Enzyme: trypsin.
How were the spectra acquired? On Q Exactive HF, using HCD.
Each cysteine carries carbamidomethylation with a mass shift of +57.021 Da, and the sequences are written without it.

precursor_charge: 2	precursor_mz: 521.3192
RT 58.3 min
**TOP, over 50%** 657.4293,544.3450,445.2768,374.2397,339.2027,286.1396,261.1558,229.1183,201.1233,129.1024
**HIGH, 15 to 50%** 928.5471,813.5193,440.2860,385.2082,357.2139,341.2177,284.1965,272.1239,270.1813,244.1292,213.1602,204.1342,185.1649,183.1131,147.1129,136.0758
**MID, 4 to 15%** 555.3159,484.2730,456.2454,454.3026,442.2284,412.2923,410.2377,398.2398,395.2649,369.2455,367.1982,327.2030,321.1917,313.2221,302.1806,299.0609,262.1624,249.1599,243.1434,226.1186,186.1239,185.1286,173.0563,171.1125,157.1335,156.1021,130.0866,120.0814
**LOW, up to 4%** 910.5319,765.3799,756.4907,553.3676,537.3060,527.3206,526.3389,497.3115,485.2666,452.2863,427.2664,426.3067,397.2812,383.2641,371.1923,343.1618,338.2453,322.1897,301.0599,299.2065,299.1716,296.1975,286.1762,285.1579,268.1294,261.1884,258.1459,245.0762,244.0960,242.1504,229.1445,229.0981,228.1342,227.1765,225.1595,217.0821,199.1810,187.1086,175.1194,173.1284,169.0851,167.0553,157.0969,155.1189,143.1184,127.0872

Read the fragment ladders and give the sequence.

The precursor at m/z 521.3192 with charge 2+ has a neutral mass of 1040.624 Da.

y-ion ladder, read starting at the C-terminus, from H2O plus a proton (19.018):
y1 147.1129: +128.0951 = K
y2 204.1342: +57.0213 = G
y3 261.1558: +57.0216 = G
y4 374.2397: +113.0839 = L/I
y5 445.2768: +71.0371 = A
y6 544.3450: +99.0682 = V
y7 657.4293: +113.0843 = L/I
y8 756.4907: +99.0614 = V
y9 813.5193: +57.0286 = G
y10 928.5471: +115.0278 = D
What remains between the final y ion and the whole peptide (MH+)? 113.08 = L/I

Reading the b ions from the N-terminus, with a proton (1.007) as the start:
b2 229.1183: +228.1110 = a gap that fits D + L/I, or E + V, or M + P (order open)
b3 286.1396: +57.0213 = G
b4 385.2082: +99.0686 = V

Spectrum assigned to IDGVIVALGGK (calc. 1040.623 Da). The mass differences alone cannot distinguish L from I.

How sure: confident
Peak annotations:
  129.10 y1-H2O+
  130.09 y1-NH3+
  143.12 internal VA-CO
  147.11 y1+
  157.10 internal GV
  157.13 internal AL-CO
  171.11 internal VA
  173.06 internal DG
  185.13 internal AL
  185.16 internal VI-CO
  186.12 y2-H2O+
  187.11 y2-NH3+
  201.12 a2+
  204.13 y2+
  213.16 internal VI
  228.13 internal LGG
  229.12 b2+
  242.15 internal ALG
  243.14 y3-H2O+
  244.13 y3-NH3+
  258.15 a3+
  261.16 y3+
  268.13 b3-H2O+
  270.18 internal GVI
  272.12 internal DGV
  284.20 internal IVA
  286.14 b3+
  299.17 internal ALGG
  341.22 internal VALG
  357.21 y4-NH3+
  367.20 b4-H2O+
  374.24 y4+
  383.26 internal VIVA
  385.21 b4+
  397.28 internal IVAL
  445.28 y5+
  527.32 y6-NH3+
  544.35 y6+
  657.43 y7+
  756.49 y8+
  813.52 y9+
  910.53 y10-H2O+
  928.55 y10+